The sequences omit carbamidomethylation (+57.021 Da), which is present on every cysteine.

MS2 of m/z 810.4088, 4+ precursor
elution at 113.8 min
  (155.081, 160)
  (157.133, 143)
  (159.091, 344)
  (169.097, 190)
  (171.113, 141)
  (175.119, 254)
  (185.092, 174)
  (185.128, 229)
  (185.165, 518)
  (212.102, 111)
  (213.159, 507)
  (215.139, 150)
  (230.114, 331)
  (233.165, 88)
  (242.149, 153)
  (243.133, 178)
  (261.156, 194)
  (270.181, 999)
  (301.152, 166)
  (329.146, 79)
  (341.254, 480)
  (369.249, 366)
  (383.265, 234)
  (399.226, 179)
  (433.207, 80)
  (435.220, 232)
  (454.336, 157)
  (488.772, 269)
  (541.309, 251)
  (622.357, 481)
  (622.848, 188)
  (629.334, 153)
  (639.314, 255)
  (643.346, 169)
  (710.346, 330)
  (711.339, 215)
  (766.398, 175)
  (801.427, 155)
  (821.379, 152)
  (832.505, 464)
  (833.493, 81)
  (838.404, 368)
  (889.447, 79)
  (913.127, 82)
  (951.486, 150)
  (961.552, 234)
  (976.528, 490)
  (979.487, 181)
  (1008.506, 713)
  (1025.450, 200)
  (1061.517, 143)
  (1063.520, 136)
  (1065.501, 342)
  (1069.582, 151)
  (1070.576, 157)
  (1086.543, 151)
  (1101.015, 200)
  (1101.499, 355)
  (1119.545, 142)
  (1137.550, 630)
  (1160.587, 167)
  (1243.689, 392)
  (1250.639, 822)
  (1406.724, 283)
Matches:
  APSFTPNTESPEHVAMLWPGLPLHTQPQR, probability 90%
Elemental formula: C146H220N40O42S
Theoretical neutral mass: 3237.6030 Da
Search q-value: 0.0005
Protein: Flagellar L-ring protein (flgH, Q5LWX7)
Location: 30-58
Organism: Ruegeria pomeroyi
Neutral mass: 3237.606 Da
Order not fixed by the main ion series: A1-P2, S3-W18, P19-L21, P22-L23, T25-P27
Fragment matches: 976.53 y8, 622.36 y11++, 1243.69 y11, 159.09 imm W, 488.77 y8++, 175.12 y1, 169.10 b2, 979.49 b27+++, 766.40 y6, 629.33 y5
Apparently also in the isolation window: VLGVLEGIQAGFSSGGK, charge 2, m/z 809.94; its peaks: 213.16 b2, 261.16 y3, 270.18 b3, 369.25 b4, 435.22 y5, 639.31 y7, 710.35 y8, 838.40 y9, 951.49 y10, 1008.51 y11, 1137.55 y12, 1250.64 y13, 1406.72 y15

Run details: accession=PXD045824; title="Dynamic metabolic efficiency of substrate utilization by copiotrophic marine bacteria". The study covers Alteromonas macleodii and Ruegeria pomeroyi DSS-3. Sample conditions: strain: DSS-3; material: cells; medium: acetate. The digest was prepared with trypsin. Spectra were acquired on Orbitrap Fusion.